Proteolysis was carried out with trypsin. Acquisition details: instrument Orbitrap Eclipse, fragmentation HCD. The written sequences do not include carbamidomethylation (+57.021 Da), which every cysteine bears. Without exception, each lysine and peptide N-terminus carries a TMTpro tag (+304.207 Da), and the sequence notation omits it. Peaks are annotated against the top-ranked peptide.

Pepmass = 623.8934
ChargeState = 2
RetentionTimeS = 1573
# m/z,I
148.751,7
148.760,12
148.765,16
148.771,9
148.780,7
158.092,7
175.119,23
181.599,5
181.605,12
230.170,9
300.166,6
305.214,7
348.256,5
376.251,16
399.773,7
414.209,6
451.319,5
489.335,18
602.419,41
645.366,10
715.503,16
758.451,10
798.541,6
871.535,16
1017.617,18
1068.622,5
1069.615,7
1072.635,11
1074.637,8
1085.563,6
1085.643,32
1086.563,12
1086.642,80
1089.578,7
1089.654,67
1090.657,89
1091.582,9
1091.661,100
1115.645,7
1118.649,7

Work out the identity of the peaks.
y1 = 175.12, y6 = 645.37, y7 = 758.45, y8 = 871.54, b1 = 376.25, b2 = 489.34, b3 = 602.42, b4 = 715.50, y1-NH3 = 158.09, y3-NH3 = 300.17, y4-NH3 = 414.21, b5-H2O = 798.54, a1 = 348.26, intact tag = 305.21

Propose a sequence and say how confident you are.
ALLITNAAR
Estimated confidence: firm, 99%